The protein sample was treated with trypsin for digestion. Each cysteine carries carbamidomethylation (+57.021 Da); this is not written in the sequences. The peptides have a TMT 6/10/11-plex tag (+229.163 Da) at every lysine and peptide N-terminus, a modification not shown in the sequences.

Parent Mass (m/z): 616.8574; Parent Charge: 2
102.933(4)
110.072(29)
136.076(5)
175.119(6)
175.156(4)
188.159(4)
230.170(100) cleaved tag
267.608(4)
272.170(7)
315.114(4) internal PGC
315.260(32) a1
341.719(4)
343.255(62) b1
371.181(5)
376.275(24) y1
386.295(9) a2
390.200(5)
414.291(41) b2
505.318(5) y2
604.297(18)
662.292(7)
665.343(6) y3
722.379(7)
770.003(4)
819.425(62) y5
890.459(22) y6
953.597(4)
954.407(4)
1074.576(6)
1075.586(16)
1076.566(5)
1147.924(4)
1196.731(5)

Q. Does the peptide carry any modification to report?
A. No, nothing to report.

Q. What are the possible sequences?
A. LAPGCEK
Confidence: 99%

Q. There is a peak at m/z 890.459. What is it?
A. The peak at m/z 890.459 belongs to y6, i.e. the last 6 residues (APGCEK), charge 1+.

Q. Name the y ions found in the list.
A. y1, y2, y3, y5 and y6.